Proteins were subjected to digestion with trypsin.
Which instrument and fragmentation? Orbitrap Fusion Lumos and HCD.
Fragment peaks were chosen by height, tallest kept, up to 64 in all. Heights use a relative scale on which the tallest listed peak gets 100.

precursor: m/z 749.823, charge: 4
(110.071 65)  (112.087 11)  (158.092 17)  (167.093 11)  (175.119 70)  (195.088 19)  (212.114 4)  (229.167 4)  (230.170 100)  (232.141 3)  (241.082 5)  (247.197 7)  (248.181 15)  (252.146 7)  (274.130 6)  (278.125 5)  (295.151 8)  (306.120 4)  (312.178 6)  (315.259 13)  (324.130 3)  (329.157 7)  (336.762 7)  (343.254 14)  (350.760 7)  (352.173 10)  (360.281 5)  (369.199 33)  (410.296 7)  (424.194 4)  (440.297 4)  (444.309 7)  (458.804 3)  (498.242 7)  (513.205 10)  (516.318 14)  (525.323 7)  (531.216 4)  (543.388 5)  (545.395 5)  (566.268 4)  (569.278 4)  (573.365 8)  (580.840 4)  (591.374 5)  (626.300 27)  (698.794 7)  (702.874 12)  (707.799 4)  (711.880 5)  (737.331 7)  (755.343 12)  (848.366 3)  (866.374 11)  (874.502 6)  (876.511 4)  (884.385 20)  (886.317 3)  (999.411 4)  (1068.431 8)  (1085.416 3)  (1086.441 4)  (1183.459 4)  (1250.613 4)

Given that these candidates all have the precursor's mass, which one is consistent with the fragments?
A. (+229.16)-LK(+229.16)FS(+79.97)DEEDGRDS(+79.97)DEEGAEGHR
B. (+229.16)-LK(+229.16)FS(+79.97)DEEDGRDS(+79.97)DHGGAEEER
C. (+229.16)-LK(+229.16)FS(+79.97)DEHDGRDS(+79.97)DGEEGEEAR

A fits best.

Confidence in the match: almost certain, 99%
Explained peaks:
y1+ +R	175.119
y2+ +H	312.178
y3+ +G	369.199
y4+ +E	498.242
y5+ +A	569.278
y6+ +G	626.300
y7+ +E	755.343
y8+ +E	884.385
y9+ +D	999.411
b1+ +(+229.16)-L	343.254
b2++ +K(+229.16)	350.760
y1-NH3+	158.092
y2-NH3+	295.151
y3-NH3+	352.173
y7-H2O+	737.331
y8-H2O+	866.374
y10-H3PO4+	1068.431
y11-H3PO4+	1183.459
y13-H3PO4++	698.794
b4-H3PO4++	458.804
b5-H3PO4++	516.318
b6-H3PO4++	580.840
b8-H3PO4++	702.874
a1+	315.259
int(GH-CO)	167.093
int(GH)	195.088
int(EGH-H2O)	306.120
int(EGH)	324.130
int(DGR)	329.157
imm(H)	110.071
imm(R-NH3)	112.087
cleaved tag	230.170